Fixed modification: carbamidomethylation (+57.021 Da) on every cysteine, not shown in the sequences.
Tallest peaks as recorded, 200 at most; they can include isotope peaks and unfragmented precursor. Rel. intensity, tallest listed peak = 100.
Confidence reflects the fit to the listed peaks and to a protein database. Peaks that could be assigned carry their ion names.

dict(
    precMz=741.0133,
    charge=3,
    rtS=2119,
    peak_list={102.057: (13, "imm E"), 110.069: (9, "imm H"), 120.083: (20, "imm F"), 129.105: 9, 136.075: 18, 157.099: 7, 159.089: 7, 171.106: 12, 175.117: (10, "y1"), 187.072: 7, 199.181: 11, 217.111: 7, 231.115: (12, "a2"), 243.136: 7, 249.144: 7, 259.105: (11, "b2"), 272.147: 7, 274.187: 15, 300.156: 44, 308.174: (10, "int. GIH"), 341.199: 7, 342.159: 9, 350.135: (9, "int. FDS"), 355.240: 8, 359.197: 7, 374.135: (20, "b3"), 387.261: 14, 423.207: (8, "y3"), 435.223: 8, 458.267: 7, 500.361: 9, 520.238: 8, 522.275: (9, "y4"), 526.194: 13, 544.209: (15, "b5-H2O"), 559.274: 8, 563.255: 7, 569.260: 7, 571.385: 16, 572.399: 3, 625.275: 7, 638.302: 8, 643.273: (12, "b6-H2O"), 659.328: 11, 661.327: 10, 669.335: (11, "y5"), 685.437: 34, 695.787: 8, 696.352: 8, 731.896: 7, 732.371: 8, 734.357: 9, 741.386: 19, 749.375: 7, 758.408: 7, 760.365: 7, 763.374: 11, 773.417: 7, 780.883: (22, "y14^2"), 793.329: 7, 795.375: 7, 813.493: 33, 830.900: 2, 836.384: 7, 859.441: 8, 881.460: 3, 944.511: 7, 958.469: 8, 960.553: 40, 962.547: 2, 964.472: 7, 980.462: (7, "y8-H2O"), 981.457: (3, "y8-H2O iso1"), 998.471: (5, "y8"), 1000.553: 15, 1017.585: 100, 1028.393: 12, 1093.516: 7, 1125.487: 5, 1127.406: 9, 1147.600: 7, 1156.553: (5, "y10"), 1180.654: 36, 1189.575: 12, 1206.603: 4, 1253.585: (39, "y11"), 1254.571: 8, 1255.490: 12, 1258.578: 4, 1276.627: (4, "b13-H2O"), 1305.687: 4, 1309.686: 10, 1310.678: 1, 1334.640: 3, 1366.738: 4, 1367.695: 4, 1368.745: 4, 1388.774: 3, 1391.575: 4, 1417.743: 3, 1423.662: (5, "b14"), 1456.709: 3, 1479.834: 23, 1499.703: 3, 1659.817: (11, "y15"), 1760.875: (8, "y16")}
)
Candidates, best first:
1. [-17.0265]-QFDSTVGIHPSAAEEFVTM[+15.9949]R | 0.99
Calculated monoisotopic mass: 2220.0157 Da | Precursor error: +1.1 ppm | Intensity explained: 24% | Cleavages seen: 13 of 19 | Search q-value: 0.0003 | Organism: Cucumis melo | Order taken from the database: Q1-F2, G7-H9, S11-A12, A13-E14, T18-M19

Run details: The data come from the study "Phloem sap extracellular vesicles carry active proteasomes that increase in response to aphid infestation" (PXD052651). This one is from Cucumis melo var. momordica. Sample conditions: material: phloem sap extracellular vesicles. Protease: trypsin. Acquisition was done on TripleTOF 5600.